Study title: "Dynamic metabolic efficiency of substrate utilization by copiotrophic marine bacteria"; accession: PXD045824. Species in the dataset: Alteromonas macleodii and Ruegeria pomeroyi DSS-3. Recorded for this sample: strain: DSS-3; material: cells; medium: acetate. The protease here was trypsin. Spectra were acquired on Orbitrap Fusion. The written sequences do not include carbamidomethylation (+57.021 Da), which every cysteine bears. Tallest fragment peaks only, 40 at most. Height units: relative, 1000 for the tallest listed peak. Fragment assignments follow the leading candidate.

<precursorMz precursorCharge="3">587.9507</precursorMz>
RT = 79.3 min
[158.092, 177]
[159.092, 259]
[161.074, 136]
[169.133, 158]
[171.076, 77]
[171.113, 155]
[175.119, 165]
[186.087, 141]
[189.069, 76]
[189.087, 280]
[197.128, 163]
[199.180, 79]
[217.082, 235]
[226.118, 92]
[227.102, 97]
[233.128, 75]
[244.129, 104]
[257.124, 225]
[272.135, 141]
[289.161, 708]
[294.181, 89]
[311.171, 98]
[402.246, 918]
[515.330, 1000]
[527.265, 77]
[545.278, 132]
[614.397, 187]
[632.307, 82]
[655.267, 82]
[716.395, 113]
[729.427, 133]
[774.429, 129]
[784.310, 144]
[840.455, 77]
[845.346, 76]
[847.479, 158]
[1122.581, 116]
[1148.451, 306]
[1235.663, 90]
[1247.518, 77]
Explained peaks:
y5	515.33
y4	402.25
y3	289.16
b12	1148.45
y6	614.40
y1-NH3	158.09
y1	175.12
internal LG	171.11
y3-NH3	272.14
a2	161.07
y7	729.43
b5	545.28
internal DK	244.13
b6	632.31
b13	1247.52
b5-H2O	527.27
b2	189.07
Assignment: GMDKLSGGDGDDVLLGGR
Match probability: 99%
Alternatives: -
Elemental formula: C71H120N22O28S | Precursor error: -3.4 ppm | Backbone bonds with an ion: 9 of 17 | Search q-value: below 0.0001 | Neutral mass: 1760.830 Da